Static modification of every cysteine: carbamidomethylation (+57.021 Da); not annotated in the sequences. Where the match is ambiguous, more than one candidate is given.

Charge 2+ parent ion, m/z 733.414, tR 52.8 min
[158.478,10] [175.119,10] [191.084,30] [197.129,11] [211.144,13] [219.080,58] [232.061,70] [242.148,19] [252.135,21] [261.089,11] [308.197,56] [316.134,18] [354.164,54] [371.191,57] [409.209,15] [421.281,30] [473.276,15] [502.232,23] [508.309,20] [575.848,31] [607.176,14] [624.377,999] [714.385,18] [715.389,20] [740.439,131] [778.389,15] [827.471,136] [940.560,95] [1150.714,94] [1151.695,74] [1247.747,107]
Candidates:
1. M(ox)APPLLSPGLGLQR, 99%
Chemical formula: C65H112N18O18S | Matched intensity: 83% | Cleavages seen: 7 of 13 | Protein: PR domain zinc finger protein 14 (PRDM14, Q9GZV8) | Protein's organism: Homo sapiens
Fragment annotation:
175.12 y1+
191.08 a2+
211.14 internal-PL
219.08 b2+
242.15 internal-LQ
252.14 b3-CH4SO+
308.20 internal-PPL
316.13 b3+
421.28 internal-PPLL
473.28 y4+
508.31 internal-PPLLS
575.85 y11++
624.38 y12++
740.44 y7+
827.47 y8+
940.56 y9+
1150.71 y11+
1247.75 y12+

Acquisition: The sample material stems from Homo sapiens. For digestion, trypsin was used. Fragmentation = HCD.